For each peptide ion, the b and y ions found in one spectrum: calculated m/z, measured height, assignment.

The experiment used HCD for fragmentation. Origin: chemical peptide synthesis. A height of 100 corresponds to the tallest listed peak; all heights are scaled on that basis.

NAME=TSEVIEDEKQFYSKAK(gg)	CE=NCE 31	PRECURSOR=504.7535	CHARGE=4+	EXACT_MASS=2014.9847
mz height Ion
183.111 20 y4 3+
189.087 97 b2
261.156 21 y1
318.130 40 b3
332.193 23 y2
355.695 3 y5 2+
417.198 31 b4
429.229 5 y6 2+
453.230 2 y10 3+
460.288 11 y3
530.282 7 b5
533.939 4 y12 3+
547.320 46 y4
557.306 12 y8 2+
562.274 2 b14 3+
580.278 4 b10 2+
621.828 16 y9 2+
679.341 33 y10 2+
710.383 32 y5
735.343 28 b12 2+
743.862 100 y11 2+
774.352 3 b7
800.404 78 y12 2+
849.938 19 y13 2+
857.452 38 y6
985.510 9 y7
1031.489 2 b9
1113.605 2 y8
1159.548 3 b10

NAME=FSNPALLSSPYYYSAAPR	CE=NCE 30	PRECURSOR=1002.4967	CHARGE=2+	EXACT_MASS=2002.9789
mz height Ion
175.119 5 y1
235.108 4 b2
272.172 16 y2
343.209 7 y3
349.151 10 b3
414.246 4 y4
446.203 6 b4
501.278 11 y5
517.241 12 b5
630.325 12 b6
664.341 10 y6
743.409 5 b7
827.405 8 y7
828.425 6 y15 2+
830.441 1 b8
917.473 1 b9
990.468 5 y8
1087.521 82 y9
1174.553 50 y10
1261.585 100 y11
1374.669 62 y12
1487.753 19 y13
1558.790 4 y14
1655.843 8 y15

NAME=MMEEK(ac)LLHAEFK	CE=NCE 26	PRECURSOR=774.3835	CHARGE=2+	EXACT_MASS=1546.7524
mz height Ion
147.113 36 y1
263.088 46 b2
294.181 64 y2
392.131 24 b3
423.224 16 y3
494.261 46 y4
514.300 3 y8 2+
521.173 13 b4
578.822 14 y9 2+
627.797 11 b10 2+
631.320 82 y5
643.343 100 y10 2+
691.279 15 b5
701.331 3 b11 2+
708.863 52 y11 2+
744.404 67 y6
804.363 22 b6
857.488 54 y7
917.447 16 b7
1027.594 34 y8
1054.506 23 b8
1125.543 18 b9
1156.636 34 y9
1254.586 50 b10
1285.679 58 y10
1401.654 19 b11
1416.719 5 y11

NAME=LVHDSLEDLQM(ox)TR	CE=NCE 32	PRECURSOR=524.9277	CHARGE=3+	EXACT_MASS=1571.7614
mz height Ion
175.119 13 y1
212.105 1 y3 2+
213.160 2 b2
276.134 6 y4 2+
276.167 23 y2
276.642 3 b5 2+
332.676 10 y5 2+
333.184 4 b6 2+
350.219 18 b3
390.189 1 y6 2+
397.706 5 b7 2+
423.202 61 y3
455.219 12 b8 2+
465.246 16 b4
551.261 100 y4
552.278 50 b5
649.308 1 b11 2+
664.345 19 y5
665.362 32 b6
680.812 1 y11 2+
779.372 24 y6
794.404 17 b7
908.414 5 y7
909.431 64 b8
1022.515 4 b9

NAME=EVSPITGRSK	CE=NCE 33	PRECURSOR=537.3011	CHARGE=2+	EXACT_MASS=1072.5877
mz height Ion
147.113 3 y1
229.118 25 b2
234.145 2 y2
316.150 5 b3
331.203 6 y6 2+
379.730 81 y7 2+
390.246 2 y3
423.246 57 y8 2+
447.267 27 y4
472.780 2 y9 2+
548.315 100 y5
661.399 39 y6
758.452 85 y7
845.484 58 y8
927.489 1 b9
944.552 1 y9

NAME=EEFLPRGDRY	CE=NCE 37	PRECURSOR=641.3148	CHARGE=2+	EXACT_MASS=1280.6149
mz height Ion
182.081 3 y1
259.092 100 b2
338.182 39 y2
382.196 11 y6 2+
406.161 27 b3
438.738 5 y7 2+
453.209 2 y3
510.231 14 y4
512.272 32 y8 2+
519.245 2 b4
550.778 45 b9 2+
576.793 17 y9 2+
763.385 6 y6
772.399 3 b6
876.469 1 y7
944.447 28 b8
1023.537 1 y8

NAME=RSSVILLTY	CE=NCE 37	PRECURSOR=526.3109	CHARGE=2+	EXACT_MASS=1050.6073
mz height Ion
182.081 44 y1
272.166 1 b5 2+
283.129 39 y2
328.708 2 b6 2+
331.172 1 b3
430.241 18 b4
435.774 3 b8 2+
543.325 64 b5
656.409 100 b6
769.493 47 b7
870.541 8 b8